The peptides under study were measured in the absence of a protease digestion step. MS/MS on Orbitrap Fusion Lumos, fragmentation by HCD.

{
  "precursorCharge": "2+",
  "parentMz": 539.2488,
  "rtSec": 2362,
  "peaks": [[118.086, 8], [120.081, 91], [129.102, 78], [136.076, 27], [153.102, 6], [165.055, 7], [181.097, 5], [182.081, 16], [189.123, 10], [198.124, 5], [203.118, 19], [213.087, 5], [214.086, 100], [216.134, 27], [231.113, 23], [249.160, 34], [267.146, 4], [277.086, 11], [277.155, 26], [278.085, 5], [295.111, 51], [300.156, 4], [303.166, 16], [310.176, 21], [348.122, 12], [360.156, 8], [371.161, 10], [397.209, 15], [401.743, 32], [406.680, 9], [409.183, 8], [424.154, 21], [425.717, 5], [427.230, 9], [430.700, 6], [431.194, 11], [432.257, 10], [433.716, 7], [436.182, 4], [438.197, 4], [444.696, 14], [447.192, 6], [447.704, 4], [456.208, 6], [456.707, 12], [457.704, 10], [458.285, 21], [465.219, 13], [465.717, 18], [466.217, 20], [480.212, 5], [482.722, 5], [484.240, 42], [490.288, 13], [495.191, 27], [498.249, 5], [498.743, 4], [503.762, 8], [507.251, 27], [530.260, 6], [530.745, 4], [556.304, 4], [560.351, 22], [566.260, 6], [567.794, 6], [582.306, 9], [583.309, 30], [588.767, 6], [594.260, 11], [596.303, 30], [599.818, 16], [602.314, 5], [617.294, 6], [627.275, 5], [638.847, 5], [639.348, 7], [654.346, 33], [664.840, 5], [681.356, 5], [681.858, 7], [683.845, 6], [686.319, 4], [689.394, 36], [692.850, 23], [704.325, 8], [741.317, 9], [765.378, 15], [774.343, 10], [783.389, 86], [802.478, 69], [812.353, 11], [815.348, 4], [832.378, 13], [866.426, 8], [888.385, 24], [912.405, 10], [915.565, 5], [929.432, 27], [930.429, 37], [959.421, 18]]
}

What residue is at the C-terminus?
Tyrosine, symbol Y.

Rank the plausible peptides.
FM[Oxidation]EAVSSKY
Match probability: 0.99
Other contenders: none

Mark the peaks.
{"imm F": 120.08, "imm Y": 136.08, "y1+": 182.08, "b2-CH4SO+": 231.11, "b2+": 295.11, "int(EAV)": 300.16, "int(SSK)": 303.17, "y2+": 310.18, "int(M[Oxidation]EA)": 348.12, "b3-CH4SO+": 360.16, "y3+": 397.21, "b3+": 424.15, "b4-CH4SO+": 431.19, "y8-CH4SO++": 433.72, "int(M[Oxidation]EAV)": 447.19, "y8-H2O++": 456.71, "y8++": 465.72, "y8++ 13C": 466.22, "y4+": 484.24, "b4+": 495.19, "p-CH4SO++": 507.25, "b5-CH4SO+": 530.26, "a5+": 566.26, "y5+": 583.31, "b5+": 594.26, "b6-CH4SO+": 617.29, "y6+": 654.35, "b7-CH4SO+": 704.33, "y7-H2O+": 765.38, "y7+": 783.39, "y8-CH4SO+": 866.43, "y8-H2O+": 912.41, "y8+": 930.43}
Apparently also in the isolation window: YLLEKSRAV/2 at m/z 539.82, with y1+ 118.09, y2+ 189.12, b2+ 277.16, y4+ 432.26, y5+ 560.35, y6+ 689.39, y7+ 802.48, y8+ 915.57